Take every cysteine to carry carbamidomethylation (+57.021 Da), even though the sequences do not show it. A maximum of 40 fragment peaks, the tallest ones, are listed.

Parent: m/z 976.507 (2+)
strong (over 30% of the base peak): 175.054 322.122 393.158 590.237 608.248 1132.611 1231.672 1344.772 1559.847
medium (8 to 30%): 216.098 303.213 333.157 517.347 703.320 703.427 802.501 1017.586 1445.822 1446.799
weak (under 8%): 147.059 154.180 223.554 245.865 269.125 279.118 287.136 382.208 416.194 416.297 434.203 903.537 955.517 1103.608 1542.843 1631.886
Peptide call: [+43.0058]-MFANTLVDNTVWTLRK [highly likely, 90%]
Formula: C87H138N24O25S | Cleavages seen: 14 of 15 | Source protein: 50S ribosomal protein L18e (rpl18e, A0A060HBP6) | Protein's organism: Nitrososphaera viennensis | Observed mass: 1950.999 Da
Peak annotations:
a1 147.059
b1 175.054
int(NT) 216.098
int(ANT-H2O) 269.125
int(ANT) 287.136
y2 303.213
b2 322.122
int(FAN) 333.157
b3 393.158
y3 416.297
int(FANT) 434.203
y4 517.347
b5-H2O 590.237
b5 608.248
b6-H2O 703.320
y5 703.427
y6 802.501
y7 903.537
y8 1017.586
y9 1132.611
y10 1231.672
y11 1344.772
y12 1445.822
y13-NH3 1542.843
y13 1559.847

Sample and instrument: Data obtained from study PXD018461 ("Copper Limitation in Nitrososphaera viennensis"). Source organism: Nitrososphaera viennensis EN76. Conditions of this sample: strain: EN76; material: cells; treatment: copper limitation (TETA chelator); time: 13 days; extract: TRIzol protein extract. Cleavage enzyme: trypsin. Mass spectrometer: Q Exactive Plus. These are deconvoluted peaks, so an ion of higher charge, the precursor included, can appear at its 1+ m/z.